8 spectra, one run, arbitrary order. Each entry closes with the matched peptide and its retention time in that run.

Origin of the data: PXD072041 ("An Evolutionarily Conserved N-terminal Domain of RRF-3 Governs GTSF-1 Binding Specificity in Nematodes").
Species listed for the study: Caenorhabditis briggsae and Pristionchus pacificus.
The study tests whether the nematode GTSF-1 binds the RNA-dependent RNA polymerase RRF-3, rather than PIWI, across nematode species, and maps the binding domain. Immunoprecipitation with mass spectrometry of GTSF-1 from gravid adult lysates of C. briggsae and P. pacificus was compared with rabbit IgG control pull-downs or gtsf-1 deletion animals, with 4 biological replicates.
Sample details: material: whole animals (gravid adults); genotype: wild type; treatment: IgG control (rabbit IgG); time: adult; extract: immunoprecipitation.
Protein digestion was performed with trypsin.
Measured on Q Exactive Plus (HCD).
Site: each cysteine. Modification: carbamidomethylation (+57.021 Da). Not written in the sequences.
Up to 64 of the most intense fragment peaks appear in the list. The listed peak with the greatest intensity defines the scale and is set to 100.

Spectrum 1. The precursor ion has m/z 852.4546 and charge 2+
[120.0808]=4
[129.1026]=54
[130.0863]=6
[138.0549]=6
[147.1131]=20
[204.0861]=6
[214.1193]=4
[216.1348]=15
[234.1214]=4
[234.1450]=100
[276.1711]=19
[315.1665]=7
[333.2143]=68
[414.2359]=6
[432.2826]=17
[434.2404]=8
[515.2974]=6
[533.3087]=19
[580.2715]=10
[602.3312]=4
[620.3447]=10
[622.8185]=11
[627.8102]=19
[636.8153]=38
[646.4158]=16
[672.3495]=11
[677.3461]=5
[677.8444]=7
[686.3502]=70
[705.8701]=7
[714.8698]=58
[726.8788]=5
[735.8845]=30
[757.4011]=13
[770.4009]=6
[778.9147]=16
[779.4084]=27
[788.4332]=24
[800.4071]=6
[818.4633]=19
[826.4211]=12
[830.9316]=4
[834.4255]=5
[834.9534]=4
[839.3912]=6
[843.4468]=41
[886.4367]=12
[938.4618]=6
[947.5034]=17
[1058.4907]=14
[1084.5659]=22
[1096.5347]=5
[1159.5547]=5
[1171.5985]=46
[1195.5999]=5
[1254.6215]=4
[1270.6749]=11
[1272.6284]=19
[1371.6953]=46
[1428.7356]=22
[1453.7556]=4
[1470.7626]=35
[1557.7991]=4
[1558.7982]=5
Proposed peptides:
#1 FKGTVSHEGDTLVVSK: very strong, 99%
Marked peaks:
ion	m/z
imm F	120.0808
y(1)-H2O+	129.1026
y(1)-NH3+	130.0863
y(1)+	147.1131
y(2)-H2O+	216.1348
y(2)+	234.1450
b(2)+	276.1711
y(3)+	333.2143
y(4)+	432.2826
b(4)+	434.2404
b(5)-H2O+	515.2974
b(5)+	533.3087
b(11)++	580.2715
b(6)-H2O+	602.3312
b(6)+	620.3447
b(12)-H2O++	627.8102
b(12)++	636.8153
y(6)+	646.4158
b(13)-H2O++	677.3461
b(13)-H2O++ iso1	677.8444
b(13)++	686.3502
y(14)-H2O++	705.8701
y(14)++	714.8698
b(14)-H2O++	726.8788
b(14)++	735.8845
b(7)+	757.4011
b(15)-H2O++	770.4009
y(15)++	778.9147
y(8)+	818.4633
p-H2O++	843.4468
b(8)+	886.4367
y(9)+	947.5034
b(10)+	1058.4907
y(10)+	1084.5659
y(11)+	1171.5985
b(12)-H2O+	1254.6215
y(12)+	1270.6749
b(12)+	1272.6284
b(13)+	1371.6953
y(14)+	1428.7356
b(14)+	1470.7626
b(15)+	1557.7991
b(15)+ iso1	1558.7982
Elution time: 42.0 minutes

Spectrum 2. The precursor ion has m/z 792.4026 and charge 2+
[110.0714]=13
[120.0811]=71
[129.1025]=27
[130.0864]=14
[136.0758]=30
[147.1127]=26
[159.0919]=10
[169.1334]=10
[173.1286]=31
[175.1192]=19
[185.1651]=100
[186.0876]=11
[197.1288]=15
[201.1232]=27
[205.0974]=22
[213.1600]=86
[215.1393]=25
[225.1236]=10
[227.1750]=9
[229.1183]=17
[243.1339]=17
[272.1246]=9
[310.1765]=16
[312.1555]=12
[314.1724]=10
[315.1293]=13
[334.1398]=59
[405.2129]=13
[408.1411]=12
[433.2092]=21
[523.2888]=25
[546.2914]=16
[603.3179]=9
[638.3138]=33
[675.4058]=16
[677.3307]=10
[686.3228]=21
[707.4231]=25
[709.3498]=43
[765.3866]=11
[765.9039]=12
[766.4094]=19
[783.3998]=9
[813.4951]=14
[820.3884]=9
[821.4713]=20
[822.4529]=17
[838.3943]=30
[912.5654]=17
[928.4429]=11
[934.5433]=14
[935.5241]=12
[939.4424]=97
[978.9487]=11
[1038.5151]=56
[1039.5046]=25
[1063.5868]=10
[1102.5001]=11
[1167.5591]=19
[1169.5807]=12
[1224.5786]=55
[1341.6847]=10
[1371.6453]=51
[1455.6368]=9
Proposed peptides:
#1 LVFGEVTEADGGVYK: very strong, 99%
Marked peaks:
ion	m/z
imm F	120.0811
y(1)-H2O+	129.1025
y(1)-NH3+	130.0864
imm Y	136.0758
y(1)+	147.1127
internal VT-CO	173.1286
a(2)+	185.1651
internal VT	201.1232
internal FG	205.0974
b(2)+	213.1600
internal EV	229.1183
y(2)+	310.1765
internal FGE	334.1398
internal VFGE	433.2092
y(5)+	523.2888
b(5)+	546.2914
y(6)+	638.3138
y(13)++	686.3228
y(7)+	709.3498
p-H2O++	783.3998
y(8)-H2O+	820.3884
y(8)+	838.3943
y(9)+	939.4424
y(10)+	1038.5151
y(11)+	1167.5591
y(12)+	1224.5786
y(13)+	1371.6453
Elution time: 78.4 minutes

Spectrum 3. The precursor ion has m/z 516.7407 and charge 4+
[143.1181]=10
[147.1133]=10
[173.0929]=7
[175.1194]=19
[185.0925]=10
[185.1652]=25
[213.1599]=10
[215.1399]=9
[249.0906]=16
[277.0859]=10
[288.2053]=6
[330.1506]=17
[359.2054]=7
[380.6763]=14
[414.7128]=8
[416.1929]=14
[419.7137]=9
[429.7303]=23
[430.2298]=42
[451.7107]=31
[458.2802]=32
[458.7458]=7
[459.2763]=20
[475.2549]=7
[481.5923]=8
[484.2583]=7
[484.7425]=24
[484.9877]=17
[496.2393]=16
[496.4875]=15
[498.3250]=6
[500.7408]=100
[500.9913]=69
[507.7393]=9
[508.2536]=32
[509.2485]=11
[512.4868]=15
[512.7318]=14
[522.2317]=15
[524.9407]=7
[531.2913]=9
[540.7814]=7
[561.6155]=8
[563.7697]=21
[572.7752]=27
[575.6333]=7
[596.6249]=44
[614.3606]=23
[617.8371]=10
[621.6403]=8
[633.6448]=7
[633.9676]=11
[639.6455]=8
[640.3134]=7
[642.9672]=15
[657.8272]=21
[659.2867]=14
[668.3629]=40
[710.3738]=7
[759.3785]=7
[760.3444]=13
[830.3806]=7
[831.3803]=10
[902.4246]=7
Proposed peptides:
#1 M(ox)ESEEKGIELAATHEM(ox)AR: very strong, 99%
Marked peaks:
ion	m/z
y(1)+	175.1194
a(2)+	249.0906
b(2)+	277.0859
y(5)++	330.1506
y(6)++	380.6763
y(7)++	416.1929
y(8)-CH4SO++	419.7137
y(8)++	451.7107
p-CH4SO++++	500.7408
p-CH4SO++++ iso1	500.9913
y(9)++	508.2536
p-NH3++++	512.4868
y(4)+	522.2317
y(10)-H2O++	563.7697
y(10)++	572.7752
y(16)+++	596.6249
y(17)+++	639.6455
y(12)++	657.8272
y(5)+	659.2867
y(6)+	760.3444
y(7)+	831.3803
y(8)+	902.4246
Elution time: 43.9 minutes

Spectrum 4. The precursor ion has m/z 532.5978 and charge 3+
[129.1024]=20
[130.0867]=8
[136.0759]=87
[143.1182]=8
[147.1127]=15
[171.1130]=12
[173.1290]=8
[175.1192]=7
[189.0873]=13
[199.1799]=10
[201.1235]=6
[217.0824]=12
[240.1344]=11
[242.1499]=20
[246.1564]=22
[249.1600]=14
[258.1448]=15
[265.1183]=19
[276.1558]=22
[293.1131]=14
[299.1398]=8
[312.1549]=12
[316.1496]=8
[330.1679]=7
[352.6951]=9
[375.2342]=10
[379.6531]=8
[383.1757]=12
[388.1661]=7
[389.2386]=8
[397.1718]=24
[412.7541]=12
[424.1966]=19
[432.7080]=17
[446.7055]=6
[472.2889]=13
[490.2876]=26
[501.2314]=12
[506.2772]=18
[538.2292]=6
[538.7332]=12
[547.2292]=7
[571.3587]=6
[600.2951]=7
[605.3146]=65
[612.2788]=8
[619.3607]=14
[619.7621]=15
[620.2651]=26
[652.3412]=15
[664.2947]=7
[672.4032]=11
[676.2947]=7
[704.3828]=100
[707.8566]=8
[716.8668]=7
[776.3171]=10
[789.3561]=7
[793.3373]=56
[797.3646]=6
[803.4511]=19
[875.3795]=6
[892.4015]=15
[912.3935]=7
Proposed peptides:
#1 YEKENEVVDTIEK: very strong, 99%
Marked peaks:
ion	m/z
y(1)-H2O+	129.1024
y(1)-NH3+	130.0867
imm Y	136.0759
y(1)+	147.1127
internal DT-CO	189.0873
internal DT	217.0824
y(2)-H2O+	258.1448
a(2)+	265.1183
y(2)+	276.1558
b(2)+	293.1131
internal DTI-H2O	312.1549
internal VDT	316.1496
internal DTI	330.1679
y(6)++	352.6951
b(6)-H2O++	388.1661
y(3)+	389.2386
b(6)++	397.1718
b(7)++	446.7055
y(4)+	490.2876
internal EKEN	501.2314
y(5)+	605.3146
y(11)++	652.3412
b(5)+	664.2947
y(6)+	704.3828
y(12)-H2O++	707.8566
y(12)++	716.8668
b(6)-NH3+	776.3171
b(6)+	793.3373
y(7)+	803.4511
b(7)-NH3+	875.3795
b(7)+	892.4015
Elution time: 49.2 minutes

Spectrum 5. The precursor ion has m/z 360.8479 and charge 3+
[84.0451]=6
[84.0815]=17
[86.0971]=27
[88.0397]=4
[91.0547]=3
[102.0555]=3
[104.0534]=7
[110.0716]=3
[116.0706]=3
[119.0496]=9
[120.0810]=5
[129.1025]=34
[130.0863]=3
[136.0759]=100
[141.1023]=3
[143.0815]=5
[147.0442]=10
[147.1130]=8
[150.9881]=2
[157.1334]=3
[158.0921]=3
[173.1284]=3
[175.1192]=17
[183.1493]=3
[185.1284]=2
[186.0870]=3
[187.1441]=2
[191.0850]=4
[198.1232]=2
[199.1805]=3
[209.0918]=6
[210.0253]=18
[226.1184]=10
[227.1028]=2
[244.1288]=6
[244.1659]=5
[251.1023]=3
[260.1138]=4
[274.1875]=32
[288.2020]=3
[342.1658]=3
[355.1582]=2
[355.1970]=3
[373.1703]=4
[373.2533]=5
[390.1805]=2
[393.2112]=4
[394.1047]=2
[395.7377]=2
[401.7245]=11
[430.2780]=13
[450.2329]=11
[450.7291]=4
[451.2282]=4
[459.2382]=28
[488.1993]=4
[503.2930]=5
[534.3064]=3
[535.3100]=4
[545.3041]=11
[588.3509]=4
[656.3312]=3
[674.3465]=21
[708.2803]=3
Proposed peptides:
#1 YDKEDGVVR: very strong, 99%
Marked peaks:
ion	m/z
imm E-H2O	84.0451
imm K-NH3	84.0815
imm D	88.0397
imm E	102.0555
imm Y	136.0759
y(1)-NH3+	158.0921
y(1)+	175.1192
internal DK	244.1288
a(2)+	251.1023
y(2)+	274.1875
internal DKE-H2O	355.1582
internal DKE	373.1703
y(3)+	373.2533
y(7)-NH3++	393.2112
y(7)++	401.7245
y(4)+	430.2780
y(8)-H2O++	450.2329
y(8)-NH3++	450.7291
y(8)-NH3++ iso1	451.2282
y(8)++	459.2382
internal DKED	488.1993
y(5)+	545.3041
y(6)-H2O+	656.3312
y(6)+	674.3465
b(6)+	708.2803
Elution time: 21.5 minutes

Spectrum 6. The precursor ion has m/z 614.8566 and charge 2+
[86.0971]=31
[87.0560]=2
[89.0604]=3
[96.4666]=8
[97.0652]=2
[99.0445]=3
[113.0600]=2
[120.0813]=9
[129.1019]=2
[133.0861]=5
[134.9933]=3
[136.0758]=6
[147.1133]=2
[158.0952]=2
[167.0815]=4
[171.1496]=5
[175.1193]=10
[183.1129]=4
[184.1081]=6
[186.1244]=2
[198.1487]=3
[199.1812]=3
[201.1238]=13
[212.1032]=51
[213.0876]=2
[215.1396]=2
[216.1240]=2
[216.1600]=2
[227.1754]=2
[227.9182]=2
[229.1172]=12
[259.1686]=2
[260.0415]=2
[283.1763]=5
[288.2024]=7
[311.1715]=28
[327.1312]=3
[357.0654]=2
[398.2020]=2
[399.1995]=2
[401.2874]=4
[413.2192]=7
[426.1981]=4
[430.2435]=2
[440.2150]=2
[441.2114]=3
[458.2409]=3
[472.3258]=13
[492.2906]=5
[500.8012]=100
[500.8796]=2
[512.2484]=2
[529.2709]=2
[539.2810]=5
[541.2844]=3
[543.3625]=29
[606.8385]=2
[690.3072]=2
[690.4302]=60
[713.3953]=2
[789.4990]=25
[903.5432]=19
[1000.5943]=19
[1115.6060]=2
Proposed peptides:
#1 LDPNVFAAILR: very strong, 99%
Marked peaks:
ion	m/z
imm L/I	86.0971
imm N	87.0560
imm F	120.0813
y(1)-NH3+	158.0952
y(1)+	175.1193
internal PN-CO	184.1081
internal IL-CO	199.1812
a(2)+	201.1238
internal PN	212.1032
internal DP	213.0876
internal IL	227.1754
b(2)+	229.1172
y(2)+	288.2024
internal PNV	311.1715
internal DPN	327.1312
y(3)+	401.2874
internal DPNV	426.1981
b(4)+	440.2150
internal PNVF	458.2409
y(4)+	472.3258
y(9)-NH3++	492.2906
y(9)++	500.8012
b(5)+	539.2810
y(5)+	543.3625
y(6)+	690.4302
y(7)+	789.4990
y(8)+	903.5432
y(9)+	1000.5943
Elution time: 90.5 minutes

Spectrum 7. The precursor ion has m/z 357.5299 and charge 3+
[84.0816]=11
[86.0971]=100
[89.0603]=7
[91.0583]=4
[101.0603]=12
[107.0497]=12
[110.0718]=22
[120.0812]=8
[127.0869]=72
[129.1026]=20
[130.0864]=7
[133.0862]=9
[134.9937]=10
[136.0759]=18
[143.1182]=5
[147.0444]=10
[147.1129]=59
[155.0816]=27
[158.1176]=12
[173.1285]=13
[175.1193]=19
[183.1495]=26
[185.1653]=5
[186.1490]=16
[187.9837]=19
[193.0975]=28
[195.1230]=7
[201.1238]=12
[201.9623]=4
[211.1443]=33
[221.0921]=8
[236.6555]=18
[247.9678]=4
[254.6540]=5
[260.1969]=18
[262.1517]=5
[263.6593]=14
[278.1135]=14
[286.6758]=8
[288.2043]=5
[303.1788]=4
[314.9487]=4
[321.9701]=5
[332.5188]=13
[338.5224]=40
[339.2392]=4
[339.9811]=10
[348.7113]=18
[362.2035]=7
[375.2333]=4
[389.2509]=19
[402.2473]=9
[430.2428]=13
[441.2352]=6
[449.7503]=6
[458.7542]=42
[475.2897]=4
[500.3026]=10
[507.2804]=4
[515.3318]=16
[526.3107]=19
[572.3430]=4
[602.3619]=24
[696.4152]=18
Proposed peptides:
#1 GPGYGLHTIR: very strong, 99%
Marked peaks:
ion	m/z
imm L/I	86.0971
imm H	110.0718
a(2)+	127.0869
imm Y	136.0759
b(2)+	155.0816
y(1)+	175.1193
internal GY-CO	193.0975
internal GY	221.0921
y(4)-H2O++	254.6540
y(4)++	263.6593
internal GYG	278.1135
y(2)+	288.2043
y(9)+++	338.5224
y(6)++	348.7113
y(3)+	389.2509
y(7)++	430.2428
y(8)-H2O++	449.7503
y(8)++	458.7542
y(9)++	507.2804
y(4)+	526.3107
y(6)+	696.4152
Elution time: 41.3 minutes

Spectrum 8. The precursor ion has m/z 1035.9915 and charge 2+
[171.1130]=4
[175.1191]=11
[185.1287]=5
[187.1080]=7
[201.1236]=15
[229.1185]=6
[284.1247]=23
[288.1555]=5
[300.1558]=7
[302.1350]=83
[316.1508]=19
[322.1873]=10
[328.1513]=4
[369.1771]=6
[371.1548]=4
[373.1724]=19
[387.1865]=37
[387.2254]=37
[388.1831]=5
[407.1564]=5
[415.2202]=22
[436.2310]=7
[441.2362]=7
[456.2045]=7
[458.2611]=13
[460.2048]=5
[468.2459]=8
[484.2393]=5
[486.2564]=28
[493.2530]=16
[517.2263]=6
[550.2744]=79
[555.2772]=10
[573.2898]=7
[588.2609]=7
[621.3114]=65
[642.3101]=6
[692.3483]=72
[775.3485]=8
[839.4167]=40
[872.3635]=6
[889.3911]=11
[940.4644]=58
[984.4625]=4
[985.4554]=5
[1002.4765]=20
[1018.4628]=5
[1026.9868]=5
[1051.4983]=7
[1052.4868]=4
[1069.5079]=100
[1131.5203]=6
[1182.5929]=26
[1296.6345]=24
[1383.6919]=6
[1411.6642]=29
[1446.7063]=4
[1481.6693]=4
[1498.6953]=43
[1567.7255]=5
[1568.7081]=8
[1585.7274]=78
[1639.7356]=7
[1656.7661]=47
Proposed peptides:
#1 VSDIASSDNIETFAAGGNFR: very strong, 99%
Marked peaks:
ion	m/z
y(1)+	175.1191
internal IA	185.1287
b(2)+	187.1080
internal DI-CO	201.1236
internal DI	229.1185
b(3)-H2O+	284.1247
internal DIA	300.1558
b(3)+	302.1350
internal SDI	316.1508
y(2)+	322.1873
internal SDIA	387.1865
a(4)+	387.2254
b(4)+	415.2202
y(3)+	436.2310
a(5)+	458.2611
b(5)-H2O+	468.2459
b(5)+	486.2564
y(4)+	493.2530
y(5)+	550.2744
b(6)-H2O+	555.2772
b(6)+	573.2898
y(6)+	621.3114
b(7)-H2O+	642.3101
y(7)+	692.3483
b(8)+	775.3485
y(8)+	839.4167
b(9)-NH3+	872.3635
b(9)+	889.3911
y(9)+	940.4644
b(10)-H2O+	984.4625
b(10)-NH3+	985.4554
b(10)+	1002.4765
p-H2O++	1026.9868
y(10)-H2O+	1051.4983
y(10)-NH3+	1052.4868
y(10)+	1069.5079
b(11)+	1131.5203
y(11)+	1182.5929
y(12)+	1296.6345
y(13)+	1411.6642
y(14)-NH3+	1481.6693
y(14)+	1498.6953
y(15)-H2O+	1567.7255
y(15)-NH3+	1568.7081
y(15)+	1585.7274
y(16)-NH3+	1639.7356
y(16)+	1656.7661
Elution time: 81.0 minutes